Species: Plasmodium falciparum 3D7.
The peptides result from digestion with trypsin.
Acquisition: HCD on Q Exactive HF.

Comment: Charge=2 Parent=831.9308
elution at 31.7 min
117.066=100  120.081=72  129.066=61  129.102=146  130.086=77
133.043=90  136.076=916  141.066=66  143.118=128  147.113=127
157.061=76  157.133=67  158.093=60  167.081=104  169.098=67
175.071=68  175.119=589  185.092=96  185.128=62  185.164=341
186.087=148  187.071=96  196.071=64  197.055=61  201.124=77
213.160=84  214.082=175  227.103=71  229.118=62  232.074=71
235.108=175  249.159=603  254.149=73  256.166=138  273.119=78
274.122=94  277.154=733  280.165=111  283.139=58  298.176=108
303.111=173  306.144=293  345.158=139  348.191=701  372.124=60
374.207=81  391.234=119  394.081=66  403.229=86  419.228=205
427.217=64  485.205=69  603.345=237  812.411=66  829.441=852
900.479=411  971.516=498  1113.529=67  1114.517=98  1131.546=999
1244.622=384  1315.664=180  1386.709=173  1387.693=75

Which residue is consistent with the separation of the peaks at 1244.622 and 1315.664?
Measured gap 71.042 versus residue mass 71.037: a match to alanine (A).

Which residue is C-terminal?
Arginine [R].

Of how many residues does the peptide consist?
Residues: 15.

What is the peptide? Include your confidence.
LYAAIC[Carbamidomethyl]AAPETVLDR
Match confidence: 99%

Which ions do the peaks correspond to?
133.043 is Imm-C(cam) | 136.076 is Imm-Y | 157.133 is internal-AI-CO | 158.093 is y1-NH3+ | 169.098 is internal-AP | 175.119 is y1+ | 185.128 is internal-AI | 185.164 is internal-VL-CO | 201.124 is internal-TV | 213.160 is internal-VL | 227.103 is internal-PE | 229.118 is internal-LD | 232.074 is internal-C[Carbamidomethyl]A | 235.108 is internal-YA | 249.159 is a2+ | 256.166 is internal-AAI | 273.119 is y2-NH3+ | 274.122 is internal-IC[Carbamidomethyl] | 277.154 is b2+ | 303.111 is internal-C[Carbamidomethyl]AA | 306.144 is internal-YAA | 345.158 is internal-AIC[Carbamidomethyl] | 348.191 is b3+ | 391.234 is a4+ | 403.229 is y3+ | 419.228 is b4+ | 427.217 is internal-PETV | 603.345 is y5+ | 812.411 is y7-NH3+ | 829.441 is y7+ | 900.479 is y8+ | 971.516 is y9+ | 1113.529 is y10-H2O+ | 1114.517 is y10-NH3+ | 1131.546 is y10+ | 1244.622 is y11+ | 1315.664 is y12+ | 1386.709 is y13+

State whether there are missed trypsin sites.
None present.

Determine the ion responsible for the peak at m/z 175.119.
The peak at m/z 175.119 is assigned to y1+, which represents the last residue (R), charge 1+.